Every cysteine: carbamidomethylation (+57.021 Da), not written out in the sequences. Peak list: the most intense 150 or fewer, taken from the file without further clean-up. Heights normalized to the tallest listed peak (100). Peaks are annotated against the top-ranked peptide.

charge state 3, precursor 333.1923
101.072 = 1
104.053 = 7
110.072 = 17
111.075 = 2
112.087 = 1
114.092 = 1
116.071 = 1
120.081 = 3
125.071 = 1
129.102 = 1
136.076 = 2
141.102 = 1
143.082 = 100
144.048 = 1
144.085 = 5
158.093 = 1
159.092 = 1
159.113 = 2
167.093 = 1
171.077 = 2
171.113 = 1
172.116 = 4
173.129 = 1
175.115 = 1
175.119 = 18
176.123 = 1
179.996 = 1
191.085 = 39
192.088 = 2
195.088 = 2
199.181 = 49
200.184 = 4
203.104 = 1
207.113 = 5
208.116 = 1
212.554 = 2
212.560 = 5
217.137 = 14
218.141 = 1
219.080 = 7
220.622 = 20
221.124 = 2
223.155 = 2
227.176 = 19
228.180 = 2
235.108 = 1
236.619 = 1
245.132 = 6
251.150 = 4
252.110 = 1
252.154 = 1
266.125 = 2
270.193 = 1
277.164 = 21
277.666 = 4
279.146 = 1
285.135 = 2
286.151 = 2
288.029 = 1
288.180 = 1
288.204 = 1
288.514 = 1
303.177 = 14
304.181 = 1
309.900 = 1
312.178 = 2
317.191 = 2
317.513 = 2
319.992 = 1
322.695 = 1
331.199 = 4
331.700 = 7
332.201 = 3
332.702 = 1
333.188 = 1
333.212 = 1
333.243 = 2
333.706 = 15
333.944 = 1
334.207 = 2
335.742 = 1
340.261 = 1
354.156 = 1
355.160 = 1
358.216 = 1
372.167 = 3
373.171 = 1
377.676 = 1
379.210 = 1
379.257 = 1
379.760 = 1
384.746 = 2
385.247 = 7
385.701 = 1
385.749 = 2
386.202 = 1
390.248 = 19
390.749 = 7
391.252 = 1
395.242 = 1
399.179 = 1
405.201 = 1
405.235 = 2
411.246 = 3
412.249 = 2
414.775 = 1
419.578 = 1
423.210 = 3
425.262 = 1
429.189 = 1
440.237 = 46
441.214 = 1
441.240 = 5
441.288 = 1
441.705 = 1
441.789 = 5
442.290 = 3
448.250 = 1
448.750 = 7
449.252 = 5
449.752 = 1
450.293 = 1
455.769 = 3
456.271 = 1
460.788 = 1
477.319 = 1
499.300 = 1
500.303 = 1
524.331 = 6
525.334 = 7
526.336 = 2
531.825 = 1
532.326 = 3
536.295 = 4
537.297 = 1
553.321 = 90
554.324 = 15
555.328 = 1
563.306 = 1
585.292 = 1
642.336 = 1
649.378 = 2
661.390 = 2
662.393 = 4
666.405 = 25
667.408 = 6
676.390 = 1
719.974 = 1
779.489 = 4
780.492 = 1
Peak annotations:
553.321 → y4
199.181 → internal LI-28
440.237 → y3
191.085 → a2
666.405 → y5
277.164 → y4^2
220.622 → y3^2
390.248 → y6^2
227.176 → internal LI
175.119 → y1
110.072 → immonium H
554.324 → y4 M+1
217.137 → internal ML-28
303.177 → y2
390.749 → y6^2 M+1
104.053 → immonium M
219.080 → b2
667.408 → y5 M+1
245.132 → internal ML
441.240 → y3 M+1
251.150 → internal IH
200.184 → internal LI-28 M+1
277.666 → y4^2 M+1
536.295 → y4-17
779.489 → y6
455.769 → y7^2
423.210 → y3-17
266.125 → internal HQ
286.151 → y2-17
192.088 → a2 M+1
649.378 → y5-17
228.180 → internal LI M+1
221.124 → y3^2 M+1
111.075 → immonium H M+1
223.155 → internal IH-28
101.072 → immonium Q
555.328 → y4 M+2
358.216 → internal MLI
112.087 → immonium R-17
176.123 → y1 M+1
391.252 → y6^2 M+2
158.093 → y1-17
537.297 → y4-17 M+1
304.181 → y7^3
252.154 → internal IH M+1
780.492 → y6 M+1
218.141 → internal ML-28 M+1
340.261 → internal LII
379.210 → internal IHQ
477.319 → internal LIIH
456.271 → y7^2 M+1
Matches:
- SMLIIHQR - confident
Calculated mass: 996.5539 Da
Protein: Zinc finger protein 432 (ZNF432, O94892)
Species: Homo sapiens
Neutral mass: 996.555 Da
Order not fixed by the main ion series: none

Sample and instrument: Sample species: Homo sapiens. Proteolysis was carried out with trypsin. Fragmentation was done with HCD.